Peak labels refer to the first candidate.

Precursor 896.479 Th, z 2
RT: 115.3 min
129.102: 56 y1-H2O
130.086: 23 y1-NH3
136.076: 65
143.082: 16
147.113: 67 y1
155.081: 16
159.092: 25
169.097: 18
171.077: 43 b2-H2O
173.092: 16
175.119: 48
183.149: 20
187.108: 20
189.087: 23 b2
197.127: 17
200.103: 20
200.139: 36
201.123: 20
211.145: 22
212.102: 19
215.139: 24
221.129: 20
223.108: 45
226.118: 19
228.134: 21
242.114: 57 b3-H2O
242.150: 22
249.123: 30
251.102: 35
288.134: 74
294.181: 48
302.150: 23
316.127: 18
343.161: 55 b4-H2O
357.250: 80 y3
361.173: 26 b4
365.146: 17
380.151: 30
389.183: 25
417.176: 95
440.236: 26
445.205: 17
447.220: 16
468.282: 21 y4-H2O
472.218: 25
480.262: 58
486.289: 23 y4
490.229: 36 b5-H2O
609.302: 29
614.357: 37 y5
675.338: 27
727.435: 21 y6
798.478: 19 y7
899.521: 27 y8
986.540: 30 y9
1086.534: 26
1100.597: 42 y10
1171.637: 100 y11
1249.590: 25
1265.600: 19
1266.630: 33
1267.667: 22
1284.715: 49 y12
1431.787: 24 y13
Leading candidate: TSATFIANSTAIQEPLK, 0.99
PTMs: none; Cleavages seen: 13 of 16; From protein: Tubulin beta chain (tbb-6, G5EF01); Location: 361-377; Organism: Caenorhabditis elegans; Order taken from the database: T1-S2, A3-T4, P15-L16

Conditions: Organisms in this study: Caenorhabditis elegans and Homo sapiens. Digestion of the proteins employed trypsin. Instrument: Q Exactive HF; fragmentation: HCD.